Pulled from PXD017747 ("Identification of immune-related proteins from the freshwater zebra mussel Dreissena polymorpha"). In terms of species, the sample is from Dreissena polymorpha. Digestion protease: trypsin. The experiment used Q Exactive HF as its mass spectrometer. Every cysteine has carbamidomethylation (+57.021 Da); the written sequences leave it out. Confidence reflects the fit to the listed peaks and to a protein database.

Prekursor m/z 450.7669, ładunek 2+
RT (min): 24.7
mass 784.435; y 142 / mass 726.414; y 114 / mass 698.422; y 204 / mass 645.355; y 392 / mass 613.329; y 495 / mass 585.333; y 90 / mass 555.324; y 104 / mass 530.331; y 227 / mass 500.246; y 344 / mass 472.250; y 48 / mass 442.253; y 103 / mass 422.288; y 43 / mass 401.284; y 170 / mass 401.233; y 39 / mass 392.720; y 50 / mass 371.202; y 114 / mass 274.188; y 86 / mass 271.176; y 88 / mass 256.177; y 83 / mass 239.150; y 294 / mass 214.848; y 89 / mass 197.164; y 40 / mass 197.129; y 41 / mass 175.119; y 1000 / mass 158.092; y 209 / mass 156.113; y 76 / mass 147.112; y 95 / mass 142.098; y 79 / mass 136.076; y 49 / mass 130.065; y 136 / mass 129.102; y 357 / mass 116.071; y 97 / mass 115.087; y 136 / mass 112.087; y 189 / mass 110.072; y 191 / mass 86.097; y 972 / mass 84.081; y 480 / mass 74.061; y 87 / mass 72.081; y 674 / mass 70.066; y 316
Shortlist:
#1 VRDELIR: 90%
Modifications: none | Molecular formula: C38H69N13O12 | Precursor mass error: +0.4 ppm | Share of listed intensity explained: 71% | Observed mass: 899.519 Da | Order taken from the database: none
Assigned peaks: 175.119 y1; 401.284 y3; 530.331 y4; 645.355 y5; 401.233 y6++; 256.177 b2; 371.202 b3; 500.246 b4; 613.329 b5; 726.414 b6; 158.092 y1-NH3; 271.176 y2-NH3; 784.435 y6-NH3; 392.720 y6-NH3++; 239.150 b2-NH3; 472.250 a4; 585.333 a5; 698.422 a6; 442.253 precursor-NH3++; 72.081 imm. V; 86.097 imm. L/I; 112.087 imm. R-NH3